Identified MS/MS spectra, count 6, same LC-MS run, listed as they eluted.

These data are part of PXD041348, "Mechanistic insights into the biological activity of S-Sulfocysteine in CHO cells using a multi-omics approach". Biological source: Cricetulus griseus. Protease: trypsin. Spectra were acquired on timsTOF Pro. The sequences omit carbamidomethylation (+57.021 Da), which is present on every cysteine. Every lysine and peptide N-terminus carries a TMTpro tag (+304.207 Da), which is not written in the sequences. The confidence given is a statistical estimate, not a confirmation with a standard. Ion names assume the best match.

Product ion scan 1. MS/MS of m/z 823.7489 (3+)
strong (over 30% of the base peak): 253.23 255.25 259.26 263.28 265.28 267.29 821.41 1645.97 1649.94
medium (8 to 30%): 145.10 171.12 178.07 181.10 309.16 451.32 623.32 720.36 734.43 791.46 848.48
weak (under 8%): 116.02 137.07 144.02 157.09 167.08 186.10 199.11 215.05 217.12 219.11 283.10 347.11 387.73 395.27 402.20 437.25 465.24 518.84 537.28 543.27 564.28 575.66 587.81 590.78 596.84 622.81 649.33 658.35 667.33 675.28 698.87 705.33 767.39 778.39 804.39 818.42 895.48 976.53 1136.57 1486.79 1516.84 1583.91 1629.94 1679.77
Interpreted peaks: y1 +K (451.32) | y4 +PGE (734.43) | y5 +G (791.46) | y6 +G (848.48) | y7 +Q (976.53) | y8 +C (1136.57) | b1 +C (465.24) | b3 +PS (649.33) | b4 +A (720.36) | b5 +T (821.41) | y13-H2O^2+ (767.39) | a1 (437.25)
First choice: CPSATPTATAACQGGPGEK
Estimated probability: 0.99
Chemical formula: C90[13C]14H171N25[15N]4O35S2 | Observed mass: 2468.225 Da

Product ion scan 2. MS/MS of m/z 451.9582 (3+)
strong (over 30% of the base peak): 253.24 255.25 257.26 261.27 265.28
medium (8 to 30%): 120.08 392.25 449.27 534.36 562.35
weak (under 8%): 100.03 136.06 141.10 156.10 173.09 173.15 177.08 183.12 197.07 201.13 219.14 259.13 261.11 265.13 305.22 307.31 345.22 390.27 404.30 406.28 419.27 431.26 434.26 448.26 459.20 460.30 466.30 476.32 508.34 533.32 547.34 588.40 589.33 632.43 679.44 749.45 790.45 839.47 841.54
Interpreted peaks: y3 +DLK (679.44) | b1 +S (392.25) | b2 +G (449.27) | b3 +I (562.35) | b5 +ID (790.45) | b2-H2O (431.26) | a3 (534.36)
First choice: SGIIDLK
Estimated probability: 0.90
Chemical formula: C49[13C]14H110N10[15N]4O17 | Observed mass: 1352.853 Da

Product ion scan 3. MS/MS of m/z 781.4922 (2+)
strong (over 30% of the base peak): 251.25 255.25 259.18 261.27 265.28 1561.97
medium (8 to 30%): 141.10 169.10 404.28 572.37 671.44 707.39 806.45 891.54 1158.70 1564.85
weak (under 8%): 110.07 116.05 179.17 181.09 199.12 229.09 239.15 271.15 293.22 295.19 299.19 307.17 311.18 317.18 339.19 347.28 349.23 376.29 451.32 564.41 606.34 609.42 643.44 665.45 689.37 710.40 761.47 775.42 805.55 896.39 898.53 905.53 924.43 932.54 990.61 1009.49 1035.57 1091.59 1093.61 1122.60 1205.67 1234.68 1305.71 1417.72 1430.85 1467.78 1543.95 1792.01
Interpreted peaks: y1 +K (451.32) | y2 +L (564.41) | y3 +T (665.45) | y5 +PE (891.54) | y6 +V (990.61) | y8 +PA (1158.70) | b1 +V (404.28) | b3 +PA (572.37) | b4 +V (671.44) | a1 (376.29) | a4 (643.44) | parent (1561.97)
First choice: VPAVPETLK
Estimated probability: 0.90
Chemical formula: C60[13C]14H126N12[15N]4O19 | Observed mass: 1560.970 Da

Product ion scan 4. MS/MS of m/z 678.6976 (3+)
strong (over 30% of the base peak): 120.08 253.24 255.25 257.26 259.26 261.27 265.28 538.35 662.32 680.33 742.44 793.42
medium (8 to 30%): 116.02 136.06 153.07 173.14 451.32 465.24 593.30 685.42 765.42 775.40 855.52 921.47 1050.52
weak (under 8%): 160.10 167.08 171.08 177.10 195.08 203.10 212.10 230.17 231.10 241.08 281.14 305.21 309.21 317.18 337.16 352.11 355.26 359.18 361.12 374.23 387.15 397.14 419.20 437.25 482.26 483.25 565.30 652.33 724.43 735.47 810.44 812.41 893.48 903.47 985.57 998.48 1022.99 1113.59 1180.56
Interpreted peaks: y1 +K (451.32) | y2 +S (538.35) | y3 +F (685.42) | y4 +G (742.44) | y5 +L (855.52) | b1 +C (465.24) | b2 +Q (593.30) | b3 +S (680.33) | b4 +L (793.42) | b5 +Q (921.47) | b6 +E (1050.52) | y4-H2O (724.43) | b3-H2O (662.32) | b4-H2O (775.40) | b5-H2O (903.47) | a1 (437.25) | a2 (565.30) | a3 (652.33) | a4 (765.42) | a5 (893.48) | imm. F (120.08) | tag ion (305.21)
First choice: CQSLQEELGFSK
Estimated probability: 0.99
Chemical formula: C76[13C]14H146N18[15N]4O28S | Observed mass: 2033.071 Da

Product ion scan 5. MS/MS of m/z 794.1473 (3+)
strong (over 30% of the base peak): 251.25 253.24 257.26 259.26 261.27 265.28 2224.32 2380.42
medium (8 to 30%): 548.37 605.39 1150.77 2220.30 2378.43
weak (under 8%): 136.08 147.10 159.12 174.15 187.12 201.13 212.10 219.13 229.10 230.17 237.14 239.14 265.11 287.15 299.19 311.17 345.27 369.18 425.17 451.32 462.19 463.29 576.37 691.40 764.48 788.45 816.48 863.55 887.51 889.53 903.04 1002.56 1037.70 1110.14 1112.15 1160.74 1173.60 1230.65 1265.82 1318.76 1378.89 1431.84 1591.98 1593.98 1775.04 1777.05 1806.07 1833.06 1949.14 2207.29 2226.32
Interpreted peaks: y1 +K (451.32) | y2 +P (548.37) | y3 +G (605.39) | y4 +K (1037.70) | y5 +L (1150.77) | y6 +D (1265.82) | y7 +L (1378.89) | y11^2+ (903.04) | b2 +AS (463.29) | b3 +L (576.37) | b5 +PD (788.45) | b6 +V (887.51) | b7 +D (1002.56) | b9 +LD (1230.65) | b12 +LKG (1833.06) | parent (2380.42)
First choice: ASLPDVDLDLKGPK
Estimated probability: 0.90
Chemical formula: C89[13C]21H185N19[15N]6O31 | Observed mass: 2379.420 Da

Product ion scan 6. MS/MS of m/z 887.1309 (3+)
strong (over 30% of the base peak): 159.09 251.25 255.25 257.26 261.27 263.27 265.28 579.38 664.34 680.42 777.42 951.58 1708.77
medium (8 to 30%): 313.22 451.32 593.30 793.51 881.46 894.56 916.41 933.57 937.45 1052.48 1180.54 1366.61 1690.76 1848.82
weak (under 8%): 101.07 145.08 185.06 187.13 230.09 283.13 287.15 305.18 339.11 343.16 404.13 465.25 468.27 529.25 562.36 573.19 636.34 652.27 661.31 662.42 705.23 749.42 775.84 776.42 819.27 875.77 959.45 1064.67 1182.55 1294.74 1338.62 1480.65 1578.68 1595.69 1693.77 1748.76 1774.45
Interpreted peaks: y1 +K (451.32) | y2 +Q (579.38) | y3 +T (680.42) | y4 +L (793.51) | y5 +T (894.56) | y6 +G (951.58) | y7 +L (1064.67) | b1 +C (465.25) | b2 +Q (593.30) | b3 +A (664.34) | b4 +I (777.42) | b5 +C (937.45) | b6 +D (1052.48) | b7 +Q (1180.54) | b8 +W (1366.61) | b10 +DN (1595.69) | b11 +L (1708.77) | y2-NH3 (562.36) | y3-H2O (662.42) | y6-H2O (933.57) | b10-NH3 (1578.68) | b11-H2O (1690.76) | b12-NH3 (1748.76) | b13-H2O (1848.82) | a3 (636.34) | a8 (1338.62) | int. CDQ (404.13) | imm. Q (101.07) | imm. W (159.09)
First choice: CQAICDQWDNLGTLTQK
Estimated probability: 0.90
Chemical formula: C101[13C]14H185N27[15N]4O36S2 | Observed mass: 2658.371 Da